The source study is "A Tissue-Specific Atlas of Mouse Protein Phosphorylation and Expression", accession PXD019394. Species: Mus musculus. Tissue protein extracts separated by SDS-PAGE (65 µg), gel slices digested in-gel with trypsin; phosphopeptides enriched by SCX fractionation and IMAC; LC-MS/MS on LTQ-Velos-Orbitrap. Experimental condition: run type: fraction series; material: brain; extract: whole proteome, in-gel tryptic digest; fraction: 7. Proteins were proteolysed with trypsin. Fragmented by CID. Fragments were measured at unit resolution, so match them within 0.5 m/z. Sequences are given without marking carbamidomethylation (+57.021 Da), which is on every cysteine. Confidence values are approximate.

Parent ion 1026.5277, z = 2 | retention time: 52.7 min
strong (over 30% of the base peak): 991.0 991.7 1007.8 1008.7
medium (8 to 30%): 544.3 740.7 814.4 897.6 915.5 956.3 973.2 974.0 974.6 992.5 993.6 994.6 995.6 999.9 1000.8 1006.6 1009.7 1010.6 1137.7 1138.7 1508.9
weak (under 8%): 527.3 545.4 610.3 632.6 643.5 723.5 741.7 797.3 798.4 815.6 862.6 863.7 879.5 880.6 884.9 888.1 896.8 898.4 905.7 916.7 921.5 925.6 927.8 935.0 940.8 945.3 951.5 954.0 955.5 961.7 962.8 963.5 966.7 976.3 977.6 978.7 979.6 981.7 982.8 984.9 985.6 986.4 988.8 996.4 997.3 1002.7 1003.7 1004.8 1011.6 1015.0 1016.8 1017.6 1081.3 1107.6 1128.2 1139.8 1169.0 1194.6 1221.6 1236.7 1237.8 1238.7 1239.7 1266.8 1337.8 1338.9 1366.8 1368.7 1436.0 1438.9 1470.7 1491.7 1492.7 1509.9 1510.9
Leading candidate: GPEDSQTTVLPIGNVPASNR
Certainty: 90%
PTMs: none
Calculated mass: 2051.0283 Da
Intensity explained: 19%
Bond coverage: 6 of 19
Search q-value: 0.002
Measured neutral mass: 2051.041 Da
Order not fixed by the main ion series: G1-Q6, T8-V9, L10-I12, G13-N14, P16-R20
Peaks accounted for: y5 at 544.3; y6 +V at 643.5; y8 +GN at 814.4; y11 +LPI at 1137.7; y13 +TV at 1337.8; y14 +T at 1438.9; b9 at 915.5; b12 +LPI at 1238.7; b15 +GNV at 1508.9; y10-18 at 1006.6; b9-18 at 897.6; b11-18 at 1107.6; b12-17 at 1221.6; y5+i at 545.4; y8+i at 815.6; b9+i at 916.7; y11+i at 1138.7; b12+i at 1239.7; y13+i at 1338.9; b15+i at 1509.9